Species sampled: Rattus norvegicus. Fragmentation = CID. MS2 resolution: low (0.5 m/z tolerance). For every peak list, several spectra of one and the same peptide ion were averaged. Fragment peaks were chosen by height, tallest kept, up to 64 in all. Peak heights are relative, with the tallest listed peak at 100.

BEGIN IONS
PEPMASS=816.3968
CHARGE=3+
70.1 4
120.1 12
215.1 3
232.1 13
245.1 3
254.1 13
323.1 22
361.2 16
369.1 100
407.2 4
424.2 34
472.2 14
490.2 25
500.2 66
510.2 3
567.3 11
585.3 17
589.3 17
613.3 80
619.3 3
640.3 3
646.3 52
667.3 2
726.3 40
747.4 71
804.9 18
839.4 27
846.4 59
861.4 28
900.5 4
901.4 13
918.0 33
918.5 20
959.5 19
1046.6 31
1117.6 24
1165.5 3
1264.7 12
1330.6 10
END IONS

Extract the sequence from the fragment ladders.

The precursor appears at m/z 816.3968 with charge 3+; its neutral mass is 2446.169 Da.

The y-ion series, read from the C-terminus, with a start of 19.018 (water plus a proton):
y2 232.1: +213.1 = possibly G + R, or N + V (order not shown)
y3 361.2: +129.1 = E
y4 490.2: +129.0 = E
y5 589.3: +99.1 = V
y6 646.3: +57.0 = G
y7 747.4: +101.1 = T
y8 846.4: +99.0 = V
y9 959.5: +113.1 = L/I
y10 1046.6: +87.1 = S
y11 1117.6: +71.0 = A
y12 1264.7: +147.1 = F
The whole peptide (MH+) lies 1182.5 above the last y ion, matching a gap (residues unknown)

b series read N-terminus first; origin at a proton (1.007):
b? 254.1: +253.1 = possibly P + R (order not shown)
b? 369.1: +115.0 = D
b? 500.2: +131.1 = M
b? 613.3: +113.1 = L/I
b? 726.3: +113.0 = L/I
b? 839.4: +113.1 = L/I
b? 1330.6: +491.2 = a gap (residues unknown)

Across the two ladders, b 839.4 to the complement of y 1264.7: 344.1 = a gap (residues unknown)

Together the steps give {253.1}DMLLL{344.1}FASLVTGVEE{213.1}, with each open stretch written as its mass. I and L are not distinguished.

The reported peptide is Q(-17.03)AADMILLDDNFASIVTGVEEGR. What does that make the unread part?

Q(-17.03)AA weighs 253.106, for the gap of 253.1.
DDN weighs 344.097, for the gap of 344.1.
GR weighs 213.123, for the gap of 213.1.
Its calculated mass is 2446.169 Da, and the precursor gives 2446.169.

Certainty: 0.99
Labelled peaks:
* 120.1 = Imm-F
* 215.1 = y2-NH3
* 232.1 = y2
* 254.1 = b3
* 361.2 = y3
* 369.1 = b4
* 424.2 = y8^2
* 472.2 = y4-H2O or a5
* 490.2 = y4
* 500.2 = b5
* 585.3 = a6
* 589.3 = y5
* 613.3 = b6
* 646.3 = y6
* 726.3 = b7
* 747.4 = y7
* 804.9 = y15^2
* 839.4 = b8
* 846.4 = y8
* 861.4 = y16^2
* 901.4 = b17^2
* 918.0 = y17^2
* 959.5 = y9
* 1046.6 = y10
* 1117.6 = y11
* 1165.5 = b11-H2O
* 1264.7 = y12
* 1330.6 = b12